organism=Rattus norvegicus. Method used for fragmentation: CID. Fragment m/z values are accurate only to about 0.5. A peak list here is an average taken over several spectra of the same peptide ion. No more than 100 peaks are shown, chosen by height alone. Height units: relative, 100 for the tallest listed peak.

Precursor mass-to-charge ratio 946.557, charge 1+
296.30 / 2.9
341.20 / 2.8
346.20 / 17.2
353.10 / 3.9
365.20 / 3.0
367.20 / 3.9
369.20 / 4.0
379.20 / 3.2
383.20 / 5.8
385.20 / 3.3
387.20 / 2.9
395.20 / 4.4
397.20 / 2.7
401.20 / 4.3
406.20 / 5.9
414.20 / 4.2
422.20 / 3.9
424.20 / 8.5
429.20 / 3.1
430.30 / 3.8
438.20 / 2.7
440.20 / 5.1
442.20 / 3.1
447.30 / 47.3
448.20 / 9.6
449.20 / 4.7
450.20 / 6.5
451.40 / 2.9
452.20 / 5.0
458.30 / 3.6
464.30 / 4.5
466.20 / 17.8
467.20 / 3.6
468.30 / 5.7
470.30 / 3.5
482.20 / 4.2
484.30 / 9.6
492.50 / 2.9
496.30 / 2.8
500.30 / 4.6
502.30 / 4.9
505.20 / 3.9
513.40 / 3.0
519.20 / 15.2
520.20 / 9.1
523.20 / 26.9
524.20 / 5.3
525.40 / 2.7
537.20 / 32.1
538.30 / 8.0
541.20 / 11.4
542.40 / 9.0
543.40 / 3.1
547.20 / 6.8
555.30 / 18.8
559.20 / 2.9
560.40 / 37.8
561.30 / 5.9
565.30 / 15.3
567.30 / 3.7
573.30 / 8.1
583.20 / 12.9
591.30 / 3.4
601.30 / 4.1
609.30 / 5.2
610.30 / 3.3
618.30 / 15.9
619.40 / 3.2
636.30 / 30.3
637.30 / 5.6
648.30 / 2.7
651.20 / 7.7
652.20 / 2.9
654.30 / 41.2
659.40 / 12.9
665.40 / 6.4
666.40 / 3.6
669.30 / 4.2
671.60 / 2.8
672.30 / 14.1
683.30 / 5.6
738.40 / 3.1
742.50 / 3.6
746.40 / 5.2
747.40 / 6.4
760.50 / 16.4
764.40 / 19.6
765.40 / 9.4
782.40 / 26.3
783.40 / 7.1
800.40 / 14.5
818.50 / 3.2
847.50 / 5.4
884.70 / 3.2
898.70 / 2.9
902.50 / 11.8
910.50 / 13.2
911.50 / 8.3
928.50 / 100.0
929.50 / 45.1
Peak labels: 346.20 -> y3, 447.30 -> y4, 448.20 -> y4 M+1, 560.40 -> y5, 561.30 -> y5 M+1, 573.30 -> a6, 583.20 -> b6-18, 654.30 -> b7-18, 659.40 -> y6, 672.30 -> b7, 760.50 -> y7, 782.40 -> b8-18, 783.40 -> b8-18 M+1, 800.40 -> b8, 928.50 -> prec-18
Matches:
1) VSTVLTAQK, probability 99%
Modified residues: none | Molecular formula: C41H75N11O14 | Bond coverage: 7 of 8 | Protein match: Serotransferrin (Tf, P12346) | Location: 616-624